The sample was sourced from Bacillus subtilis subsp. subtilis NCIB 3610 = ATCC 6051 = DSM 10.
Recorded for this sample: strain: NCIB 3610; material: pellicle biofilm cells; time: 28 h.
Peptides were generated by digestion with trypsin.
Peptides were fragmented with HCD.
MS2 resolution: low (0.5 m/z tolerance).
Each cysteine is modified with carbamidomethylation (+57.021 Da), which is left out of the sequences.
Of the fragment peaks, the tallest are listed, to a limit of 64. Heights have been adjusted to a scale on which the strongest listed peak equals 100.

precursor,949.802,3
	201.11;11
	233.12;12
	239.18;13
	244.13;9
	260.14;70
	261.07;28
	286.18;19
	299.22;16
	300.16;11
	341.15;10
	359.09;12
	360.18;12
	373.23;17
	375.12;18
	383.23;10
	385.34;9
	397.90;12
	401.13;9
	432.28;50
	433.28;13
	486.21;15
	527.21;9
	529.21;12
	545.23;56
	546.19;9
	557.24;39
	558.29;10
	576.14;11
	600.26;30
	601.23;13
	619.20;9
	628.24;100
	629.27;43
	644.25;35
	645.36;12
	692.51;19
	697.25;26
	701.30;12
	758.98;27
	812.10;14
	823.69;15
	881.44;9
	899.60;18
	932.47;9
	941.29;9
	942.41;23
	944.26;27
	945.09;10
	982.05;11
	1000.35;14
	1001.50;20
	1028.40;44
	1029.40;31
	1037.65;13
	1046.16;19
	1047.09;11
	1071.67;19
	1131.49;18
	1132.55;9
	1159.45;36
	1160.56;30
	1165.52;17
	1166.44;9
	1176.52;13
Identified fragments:
y2 +LK	260.14
y3 +D	375.12
y4 +G	432.28
y5 +I	545.23
y6 +V	644.25
y9 +GQI	942.41
b2 +RS	244.13
b3 +E	373.23
b4 +I	486.21
b5 +A	557.24
b6 +A	628.24
b10	1028.40
b11 +M	1159.45
b13^2 +KN	701.30
b14^2 +D	758.98
b18^2	982.05
b19^2 +Q	1046.16
y5-18	527.21
a5	529.21
a6	600.26
a11	1131.49
y4 isotope	433.28
y5 isotope	546.19
b5 isotope	558.29
b6 isotope	629.27
y6 isotope	645.36
b10 isotope	1029.40
b11 isotope	1160.56
Potential peptides:
* RSEIAAPSSEMKNDEMEGQIVIGDLK (confidence 0.99)
Formula: C118H199N33O44S2 | Explained intensity: 62% | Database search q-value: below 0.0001 | Species: Bacillus subtilis | Neutral mass: 2846.384 Da